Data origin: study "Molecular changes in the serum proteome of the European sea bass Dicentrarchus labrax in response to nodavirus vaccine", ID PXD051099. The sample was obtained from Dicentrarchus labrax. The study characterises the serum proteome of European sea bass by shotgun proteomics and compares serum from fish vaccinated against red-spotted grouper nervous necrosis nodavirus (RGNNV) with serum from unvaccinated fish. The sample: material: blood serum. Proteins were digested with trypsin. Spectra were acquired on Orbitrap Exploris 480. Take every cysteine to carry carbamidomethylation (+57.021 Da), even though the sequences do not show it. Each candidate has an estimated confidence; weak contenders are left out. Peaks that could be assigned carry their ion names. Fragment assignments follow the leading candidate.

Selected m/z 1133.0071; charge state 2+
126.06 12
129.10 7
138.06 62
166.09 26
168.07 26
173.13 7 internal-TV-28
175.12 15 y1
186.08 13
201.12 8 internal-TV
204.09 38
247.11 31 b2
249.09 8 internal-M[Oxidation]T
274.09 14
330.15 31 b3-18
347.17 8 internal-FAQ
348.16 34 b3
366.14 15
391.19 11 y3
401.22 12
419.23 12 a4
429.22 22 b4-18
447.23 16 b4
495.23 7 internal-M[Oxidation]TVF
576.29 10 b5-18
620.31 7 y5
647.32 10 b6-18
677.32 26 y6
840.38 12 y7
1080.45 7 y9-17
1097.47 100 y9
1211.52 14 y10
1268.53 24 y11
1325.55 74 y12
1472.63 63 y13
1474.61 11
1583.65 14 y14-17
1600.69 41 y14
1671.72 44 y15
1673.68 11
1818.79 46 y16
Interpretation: VM[Oxidation]TVFAQFGGNPCYGTQSER
Posterior probability: 0.99
Modifications: oxidation on M2; Calculated monoisotopic mass: 2263.9990 Da; Intensity explained: 74%; Bonds covered: 15 of 19; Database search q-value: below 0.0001; From protein: Complement component C7 (c7a, A0A8C4FDD5); Protein positions: 122-141; Stretches of unproven order: V1-M2, P12-C13, T16-Q17, S18-E19